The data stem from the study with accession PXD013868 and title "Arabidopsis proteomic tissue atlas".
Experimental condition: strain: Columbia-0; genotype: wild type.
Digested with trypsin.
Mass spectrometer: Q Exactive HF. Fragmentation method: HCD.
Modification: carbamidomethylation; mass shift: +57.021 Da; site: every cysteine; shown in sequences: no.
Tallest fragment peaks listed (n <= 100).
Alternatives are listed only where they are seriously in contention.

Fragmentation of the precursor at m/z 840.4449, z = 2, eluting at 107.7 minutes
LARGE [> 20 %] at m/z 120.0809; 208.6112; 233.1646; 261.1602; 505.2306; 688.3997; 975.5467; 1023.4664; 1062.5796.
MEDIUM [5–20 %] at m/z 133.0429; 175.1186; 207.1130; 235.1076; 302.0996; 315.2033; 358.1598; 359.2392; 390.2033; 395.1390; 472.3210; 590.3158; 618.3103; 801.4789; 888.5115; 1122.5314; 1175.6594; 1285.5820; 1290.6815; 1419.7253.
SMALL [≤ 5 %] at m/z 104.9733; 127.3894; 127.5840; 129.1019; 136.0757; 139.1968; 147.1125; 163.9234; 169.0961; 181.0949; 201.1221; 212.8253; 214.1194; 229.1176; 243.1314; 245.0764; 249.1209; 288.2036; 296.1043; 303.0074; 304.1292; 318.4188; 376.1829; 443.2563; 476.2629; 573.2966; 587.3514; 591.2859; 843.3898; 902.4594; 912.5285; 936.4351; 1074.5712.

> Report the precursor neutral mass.
Neutral mass = 2 × (m/z − 1.00728) = 1678.875 Da.

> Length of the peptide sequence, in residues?
The peptide has 15 residues.

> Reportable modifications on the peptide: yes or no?
No reportable modification.

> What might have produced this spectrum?
1. FLEDISSSLTDLAIR (99%)

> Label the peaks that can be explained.
120.0809 = Imm-F; 175.1186 = y1; 201.1221 = internal IS; 229.1176 = internal DI; 233.1646 = a2; 243.1314 = internal LE; 245.0764 = internal ED; 261.1602 = b2; 288.2036 = y2; 358.1598 = internal LED; 359.2392 = y3; 390.2033 = b3; 472.3210 = y4; 505.2306 = b4; 587.3514 = y5; 590.3158 = a5; 618.3103 = b5; 688.3997 = y6; 801.4789 = y7; 888.5115 = y8; 975.5467 = y9; 1062.5796 = y10; 1175.6594 = y11; 1290.6815 = y12; 1419.7253 = y13

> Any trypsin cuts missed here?
It has none.

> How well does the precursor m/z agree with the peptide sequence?
The error is -1.5 ppm, given a calculated m/z of 840.4462.

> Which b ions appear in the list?
b2, b3, b4 and b5.